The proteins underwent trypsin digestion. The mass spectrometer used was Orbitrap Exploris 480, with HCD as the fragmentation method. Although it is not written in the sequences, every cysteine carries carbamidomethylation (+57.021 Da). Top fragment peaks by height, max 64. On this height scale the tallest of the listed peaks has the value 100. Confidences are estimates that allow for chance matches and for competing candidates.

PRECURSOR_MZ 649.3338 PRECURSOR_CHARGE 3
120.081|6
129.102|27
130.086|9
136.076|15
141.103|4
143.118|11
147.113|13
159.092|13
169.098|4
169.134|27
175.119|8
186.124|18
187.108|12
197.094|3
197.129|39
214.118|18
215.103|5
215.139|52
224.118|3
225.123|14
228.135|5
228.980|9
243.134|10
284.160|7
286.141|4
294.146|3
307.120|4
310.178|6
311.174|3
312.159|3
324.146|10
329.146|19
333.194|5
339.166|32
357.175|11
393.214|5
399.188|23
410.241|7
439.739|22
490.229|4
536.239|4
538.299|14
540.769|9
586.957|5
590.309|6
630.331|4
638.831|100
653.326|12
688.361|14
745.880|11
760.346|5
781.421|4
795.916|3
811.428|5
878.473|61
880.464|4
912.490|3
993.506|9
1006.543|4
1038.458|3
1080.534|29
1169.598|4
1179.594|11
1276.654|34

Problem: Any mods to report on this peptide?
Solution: No, none.

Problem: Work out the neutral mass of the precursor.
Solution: The m/z less the proton mass (1.00728), all multiplied by 3, is 1944.980 Da.

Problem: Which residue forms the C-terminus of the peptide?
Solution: Arginine [R].

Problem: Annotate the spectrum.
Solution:
| m/z | ion |
|---|---|
| 175.119 | y1 +R |
| 538.299 | y4 +YVT |
| 653.326 | y5 +D |
| 781.421 | y6 +K |
| 878.473 | y7 +P |
| 439.739 | y7++ |
| 993.506 | y8 +D |
| 1080.534 | y9 +S |
| 540.769 | y9++ |
| 1179.594 | y10 +V |
| 590.309 | y10++ |
| 1276.654 | y11 +P |
| 638.831 | y11++ |
| 688.361 | y12++ +V |
| 745.880 | y13++ +D |
| 243.134 | b2 +EL |
| 357.175 | b3 +N |
| 225.123 | b2-H2O |
| 339.166 | b3-H2O |
| 215.139 | a2 |
| 169.098 | int(VS-H2O) |
| 169.134 | int(VP-CO) |
| 186.124 | int(NV-CO) |
| 187.108 | int(VS) |
| 197.129 | int(VP) |
| 214.118 | int(NV) |
| 215.103 | int(VD) |
| 228.135 | int(LN) |
| 284.160 | int(PVS) |
| 329.146 | int(NVD) |
| 399.188 | int(PVSD) |
| 136.076 | Y immonium |

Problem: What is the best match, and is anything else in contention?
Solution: {"ELNVDVPVSDPKDYVTR": 0.99}

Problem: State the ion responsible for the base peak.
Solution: Peak at m/z 638.831, assigned y11++: the last 11 residues (PVSDPKDYVTR), charge 2+.

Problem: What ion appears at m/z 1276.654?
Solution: The ion at m/z 1276.654 is y11, corresponding to the last 11 residues (PVSDPKDYVTR), charge 1+.

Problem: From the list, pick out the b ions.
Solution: b2 and b3.

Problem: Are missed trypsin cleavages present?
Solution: 1 missed, following K12.